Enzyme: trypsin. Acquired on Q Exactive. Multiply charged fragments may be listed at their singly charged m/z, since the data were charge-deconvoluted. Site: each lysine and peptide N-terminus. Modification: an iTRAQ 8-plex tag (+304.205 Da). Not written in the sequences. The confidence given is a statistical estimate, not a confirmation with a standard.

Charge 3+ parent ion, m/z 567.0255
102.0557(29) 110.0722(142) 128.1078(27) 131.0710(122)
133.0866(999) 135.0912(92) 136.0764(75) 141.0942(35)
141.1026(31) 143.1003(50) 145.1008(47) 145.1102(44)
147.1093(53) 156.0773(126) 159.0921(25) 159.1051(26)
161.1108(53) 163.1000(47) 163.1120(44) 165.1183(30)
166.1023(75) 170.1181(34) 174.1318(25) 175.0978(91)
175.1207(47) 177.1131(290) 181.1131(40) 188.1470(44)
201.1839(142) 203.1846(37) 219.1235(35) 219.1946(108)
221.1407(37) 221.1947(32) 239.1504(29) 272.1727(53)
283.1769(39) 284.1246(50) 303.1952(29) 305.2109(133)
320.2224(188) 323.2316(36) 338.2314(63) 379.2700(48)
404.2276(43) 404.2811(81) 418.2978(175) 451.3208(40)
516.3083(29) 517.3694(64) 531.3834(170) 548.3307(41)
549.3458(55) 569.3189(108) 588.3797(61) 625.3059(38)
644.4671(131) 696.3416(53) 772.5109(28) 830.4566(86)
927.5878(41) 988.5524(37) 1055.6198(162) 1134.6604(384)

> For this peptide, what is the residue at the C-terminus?
H = histidine.

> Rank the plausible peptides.
LLLPGELAKH
How sure: 0.99
Other possibilities: none

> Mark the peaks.
y1 at 156.0773, y2 at 588.3797, y7 at 1055.6198, b1 at 418.2978, b2 at 531.3834, b3 at 644.4671, b6 at 927.5878, imm(E) at 102.0557, imm(H) at 110.0722